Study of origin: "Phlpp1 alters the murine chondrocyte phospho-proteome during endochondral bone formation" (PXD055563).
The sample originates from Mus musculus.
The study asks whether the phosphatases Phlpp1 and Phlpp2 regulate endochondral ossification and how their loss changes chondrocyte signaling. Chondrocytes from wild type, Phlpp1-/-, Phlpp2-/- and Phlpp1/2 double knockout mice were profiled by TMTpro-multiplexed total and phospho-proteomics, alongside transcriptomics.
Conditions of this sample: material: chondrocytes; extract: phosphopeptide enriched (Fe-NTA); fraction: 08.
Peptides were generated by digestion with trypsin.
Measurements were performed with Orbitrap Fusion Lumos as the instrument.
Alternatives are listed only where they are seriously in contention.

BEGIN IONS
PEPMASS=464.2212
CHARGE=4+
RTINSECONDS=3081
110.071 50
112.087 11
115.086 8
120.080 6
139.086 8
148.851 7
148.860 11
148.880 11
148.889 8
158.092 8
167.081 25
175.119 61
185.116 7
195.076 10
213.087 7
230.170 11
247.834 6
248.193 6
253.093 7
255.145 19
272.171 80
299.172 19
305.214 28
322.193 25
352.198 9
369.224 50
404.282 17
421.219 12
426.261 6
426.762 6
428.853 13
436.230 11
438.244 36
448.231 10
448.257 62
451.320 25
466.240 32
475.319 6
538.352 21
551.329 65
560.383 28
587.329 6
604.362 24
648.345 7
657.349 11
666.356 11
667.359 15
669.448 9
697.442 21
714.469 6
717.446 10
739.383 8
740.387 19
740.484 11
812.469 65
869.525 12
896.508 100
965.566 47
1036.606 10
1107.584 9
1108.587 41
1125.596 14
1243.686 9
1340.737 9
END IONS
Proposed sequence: (tmtpro)-VRHDT(ph)PDLS(ph)PPR
Confidence: secure, 99%
Modified residues: a TMTpro tag on the N-terminus, phosphorylation on T5 and phosphorylation on S9
Formula: C67[13C]7H123N21[15N]2O28P2
Precursor mass error: -0.1 ppm
Matched intensity: 50%
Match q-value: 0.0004
Source protein: BUD13 homolog (Bud13, Q8R149)
Organism: Mus musculus
Observed mass: 1852.856 Da
Peaks accounted for: y1 = 175.119; y2 = 272.171; y3 = 369.224; y3^2+ = 185.116; b1 = 404.282; b2 = 560.383; b3 = 697.442; b4 = 812.469; y1-NH3 = 158.092; y2-NH3 = 255.145; y3-NH3 = 352.198; y4-H3PO4 = 438.244; y5-H3PO4 = 551.329; y6-H3PO4 = 666.356; b5-H3PO4^2+ = 448.257; b7-H3PO4 = 1107.584; a3 = 669.448; internal PD = 213.087; internal HD = 253.093; H immonium = 110.071; R-NH3 immonium = 112.087; tag ion = 305.214